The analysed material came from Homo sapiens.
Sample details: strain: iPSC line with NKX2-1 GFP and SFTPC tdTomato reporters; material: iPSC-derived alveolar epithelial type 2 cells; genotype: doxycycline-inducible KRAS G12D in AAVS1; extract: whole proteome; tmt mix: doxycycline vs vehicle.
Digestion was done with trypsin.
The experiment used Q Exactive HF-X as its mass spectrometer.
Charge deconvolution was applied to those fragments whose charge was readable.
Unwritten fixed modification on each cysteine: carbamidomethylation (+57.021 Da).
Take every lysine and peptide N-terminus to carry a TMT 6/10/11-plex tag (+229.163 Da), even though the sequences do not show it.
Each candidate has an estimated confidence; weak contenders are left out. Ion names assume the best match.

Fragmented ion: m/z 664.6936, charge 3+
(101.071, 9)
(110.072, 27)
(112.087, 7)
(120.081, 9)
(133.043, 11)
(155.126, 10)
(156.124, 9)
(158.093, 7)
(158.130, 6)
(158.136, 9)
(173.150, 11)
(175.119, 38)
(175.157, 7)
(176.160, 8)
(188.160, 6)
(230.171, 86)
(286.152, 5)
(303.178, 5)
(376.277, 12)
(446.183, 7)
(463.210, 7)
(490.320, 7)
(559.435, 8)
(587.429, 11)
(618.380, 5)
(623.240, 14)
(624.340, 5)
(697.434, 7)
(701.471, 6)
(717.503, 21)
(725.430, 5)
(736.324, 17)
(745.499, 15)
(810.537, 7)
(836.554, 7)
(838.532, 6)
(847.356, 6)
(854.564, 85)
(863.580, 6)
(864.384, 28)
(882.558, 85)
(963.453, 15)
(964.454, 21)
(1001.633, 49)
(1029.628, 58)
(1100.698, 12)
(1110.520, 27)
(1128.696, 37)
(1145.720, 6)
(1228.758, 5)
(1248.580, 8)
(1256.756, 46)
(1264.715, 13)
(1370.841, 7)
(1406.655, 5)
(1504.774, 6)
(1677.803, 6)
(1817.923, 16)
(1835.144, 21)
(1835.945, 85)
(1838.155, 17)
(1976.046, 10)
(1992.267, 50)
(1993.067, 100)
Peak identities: 101.071 immonium Q; 110.072 immonium H; 112.087 immonium R-NH3; 120.081 immonium F; 133.043 immonium C(cam); 158.093 y(1)-NH3; 175.119 y(1); 230.171 intact tag; 286.152 y(2)-NH3; 303.178 y(2); 446.183 y(3)-NH3; 463.210 y(3); 559.435 a(1); 587.429 b(1); 623.240 y(4); 717.503 a(3); 736.324 y(5); 745.499 b(3); 847.356 y(6)-NH3; 854.564 a(4); 864.384 y(6); 882.558 b(4); 963.453 y(7); 1001.633 a(5); 1029.628 b(5); 1100.698 a(6); 1110.520 y(8); 1128.696 b(6); 1228.758 a(7); 1256.756 b(7)
Match: KGTHFVQLCCQR
Match confidence: confident
Modifications: only the fixed ones
Molecular formula: C80[13C]8H144N24[15N]2O22S2
Backbone bonds with an ion: 10 of 11
Protein: Methylcrotonoyl-CoA carboxylase beta chain, mitochondrial (MCCC2, Q9HCC0)
Observed mass: 1991.059 Da